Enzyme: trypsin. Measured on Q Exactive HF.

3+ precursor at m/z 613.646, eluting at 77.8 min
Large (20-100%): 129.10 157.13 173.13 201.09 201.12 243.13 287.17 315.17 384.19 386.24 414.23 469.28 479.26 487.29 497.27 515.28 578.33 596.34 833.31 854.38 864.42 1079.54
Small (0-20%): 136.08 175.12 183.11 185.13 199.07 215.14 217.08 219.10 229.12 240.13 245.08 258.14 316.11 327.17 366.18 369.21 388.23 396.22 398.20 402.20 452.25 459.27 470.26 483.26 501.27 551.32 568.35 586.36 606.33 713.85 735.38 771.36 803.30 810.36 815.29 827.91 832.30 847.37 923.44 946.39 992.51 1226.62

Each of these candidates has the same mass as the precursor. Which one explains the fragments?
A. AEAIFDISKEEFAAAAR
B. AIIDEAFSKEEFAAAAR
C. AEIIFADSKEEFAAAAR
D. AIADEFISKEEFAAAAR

Answer B: AIIDEAFSKEEFAAAAR. b and y ion matches: 9 for A, 13 for B, 9 for C and 10 for D.

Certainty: high
Identified fragments: a2 = 157.13, y1 = 175.12, b2 = 185.13, DEA internal = 316.11, y4 = 388.23, y5 = 459.27, b9-H2O^2+ = 479.26, y6 = 606.33, y13^2+ = 713.85, y7 = 735.38, y14^2+ = 771.36, y15^2+ = 827.91, y8 = 864.42, y9 = 992.51, y10 = 1079.54, y11 = 1226.62